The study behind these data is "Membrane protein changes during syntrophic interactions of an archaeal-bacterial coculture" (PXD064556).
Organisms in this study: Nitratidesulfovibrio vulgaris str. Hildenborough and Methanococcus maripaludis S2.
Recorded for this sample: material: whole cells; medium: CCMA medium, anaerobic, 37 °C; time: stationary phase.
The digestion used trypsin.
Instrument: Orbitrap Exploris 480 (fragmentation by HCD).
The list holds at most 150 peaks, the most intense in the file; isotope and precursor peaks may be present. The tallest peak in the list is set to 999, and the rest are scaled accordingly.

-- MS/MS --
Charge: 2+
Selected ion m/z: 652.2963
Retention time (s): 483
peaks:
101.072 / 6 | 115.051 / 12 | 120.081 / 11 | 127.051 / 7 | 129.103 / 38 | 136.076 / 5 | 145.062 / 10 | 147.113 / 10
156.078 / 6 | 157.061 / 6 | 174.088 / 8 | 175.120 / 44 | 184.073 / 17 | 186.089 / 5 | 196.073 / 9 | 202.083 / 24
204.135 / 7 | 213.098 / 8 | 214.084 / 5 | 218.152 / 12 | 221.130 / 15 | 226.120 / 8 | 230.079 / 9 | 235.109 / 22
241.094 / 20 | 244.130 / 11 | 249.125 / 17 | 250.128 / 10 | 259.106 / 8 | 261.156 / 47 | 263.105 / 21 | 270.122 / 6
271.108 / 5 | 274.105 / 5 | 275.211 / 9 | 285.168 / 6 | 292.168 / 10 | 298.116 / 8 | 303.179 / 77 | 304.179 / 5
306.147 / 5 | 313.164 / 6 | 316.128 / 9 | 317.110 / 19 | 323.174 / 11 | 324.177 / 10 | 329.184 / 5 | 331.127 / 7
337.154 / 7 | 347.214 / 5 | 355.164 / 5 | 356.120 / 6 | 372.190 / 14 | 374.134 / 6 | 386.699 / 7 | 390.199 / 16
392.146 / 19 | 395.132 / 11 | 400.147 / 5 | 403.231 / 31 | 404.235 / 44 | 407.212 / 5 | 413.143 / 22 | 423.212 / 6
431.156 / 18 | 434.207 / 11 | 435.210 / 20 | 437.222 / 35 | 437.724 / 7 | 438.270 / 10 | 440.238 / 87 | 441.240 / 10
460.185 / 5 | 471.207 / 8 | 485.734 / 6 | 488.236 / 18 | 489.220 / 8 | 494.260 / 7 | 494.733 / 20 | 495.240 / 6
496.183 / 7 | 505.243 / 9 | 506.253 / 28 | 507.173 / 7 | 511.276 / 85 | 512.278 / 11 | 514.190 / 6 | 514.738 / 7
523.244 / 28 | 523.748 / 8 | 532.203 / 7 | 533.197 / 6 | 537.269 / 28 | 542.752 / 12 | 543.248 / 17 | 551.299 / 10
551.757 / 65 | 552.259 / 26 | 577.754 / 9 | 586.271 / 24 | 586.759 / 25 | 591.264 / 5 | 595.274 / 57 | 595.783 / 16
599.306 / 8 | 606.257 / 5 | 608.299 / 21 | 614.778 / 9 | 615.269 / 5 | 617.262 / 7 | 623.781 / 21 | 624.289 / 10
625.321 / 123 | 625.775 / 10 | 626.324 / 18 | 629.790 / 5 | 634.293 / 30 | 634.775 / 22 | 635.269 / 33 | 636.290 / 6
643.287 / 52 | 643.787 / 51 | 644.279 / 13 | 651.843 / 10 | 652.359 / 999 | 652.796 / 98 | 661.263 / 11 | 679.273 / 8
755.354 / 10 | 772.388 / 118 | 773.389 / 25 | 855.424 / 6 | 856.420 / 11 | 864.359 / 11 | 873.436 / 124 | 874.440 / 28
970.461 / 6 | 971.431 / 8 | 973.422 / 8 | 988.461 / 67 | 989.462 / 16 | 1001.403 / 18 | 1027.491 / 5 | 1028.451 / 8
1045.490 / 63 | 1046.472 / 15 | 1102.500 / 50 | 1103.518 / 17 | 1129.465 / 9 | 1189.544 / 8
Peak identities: y1 +R (175.12), y2 +Q (303.18), y3 +H (440.24), y4 +A (511.28), y5 +N (625.32), y6 +F (772.39), y6 2+ (386.70), y7 +T (873.44), y7 2+ (437.22), y8 +D (988.46), y8 2+ (494.73), y9 +G (1045.49), y9 2+ (523.24), y10 +G (1102.50), y10 2+ (551.76), y11 +S (1189.54), y11 2+ (595.27), y12 2+ +G (623.78), b2 +GG (115.05), b3 +S (202.08), b4 +G (259.11), b5 +G (316.13), b6 +D (431.16), b7 +T (532.20), b8 +F (679.27), b10 +NA (864.36), b11 +H (1001.40), b12 +Q (1129.47), y2-H2O (285.17), y3-NH3 (423.21), y5-NH3 (608.30), y6-NH3 (755.35), y7-H2O (855.42), y7-NH3 (856.42), y8-H2O (970.46), y8-NH3 (971.43), y8-H2O 2+ (485.73), y9-H2O (1027.49), y9-NH3 (1028.45), y9-NH3 2+ (514.74), y10-H2O 2+ (542.75), y10-NH3 2+ (543.25), y11-H2O 2+ (586.27), y11-NH3 2+ (586.76), y12-H2O 2+ (614.78), y12-NH3 2+ (615.27), b3-H2O (184.07), b4-H2O (241.09), b5-H2O (298.12), b6-H2O (413.14), b7-H2O (514.19), b8-H2O (661.26), a3 (174.09), a11 (973.42), parent-H2O 2+ (643.29), internal GS-H2O (127.05), internal GS (145.06), internal NA (186.09), internal TF-CO (221.13), internal GGD (230.08), internal TF (249.13), internal GDT (274.11), internal SGGD (317.11), internal GGDT (331.13), internal TFNA (434.21), immonium Q (101.07), immonium F (120.08), y7 2+ isotope (437.72), y3 isotope (441.24), y4 isotope (512.28), y9 2+ isotope (523.75), y10 2+ isotope (552.26), y5 isotope (626.32), parent-H2O 2+ isotope (643.79), y6 isotope (773.39), y7 isotope (874.44), y8 isotope (989.46)
Best hit: GGSGGDTFNAHQR (firm)
Elemental formula: C52H78N20O20
Theoretical neutral mass: 1302.5701 Da
Error: +6.1 ppm
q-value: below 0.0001
Species: Nitratidesulfovibrio vulgaris
Neutral mass: 1302.578 Da